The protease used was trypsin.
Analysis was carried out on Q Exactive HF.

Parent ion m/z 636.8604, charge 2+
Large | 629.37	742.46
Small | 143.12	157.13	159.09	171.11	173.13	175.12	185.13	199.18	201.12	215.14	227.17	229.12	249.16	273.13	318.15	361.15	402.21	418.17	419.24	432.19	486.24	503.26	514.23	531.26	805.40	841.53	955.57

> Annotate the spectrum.
175.12 (y(1) +R), 419.24 (y(3) +PF), 629.37 (y(5) +PL), 742.46 (y(6) +I), 841.53 (y(7) +V), 955.57 (y(8) +N), 171.11 (b(2) +LG), 318.15 (b(3) +M(+15.99)), 432.19 (b(4) +N), 531.26 (b(5) +V), 402.21 (y(3)-NH3), 514.23 (b(5)-NH3), 143.12 (a(2)), 503.26 (a(5)), 361.15 (int. M(+15.99)NV), 418.17 (int. GM(+15.99)NV)

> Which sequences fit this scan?
LGM(+15.99)NVIPLPFR (prob. 99%)

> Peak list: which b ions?
b2, b3, b4 and b5.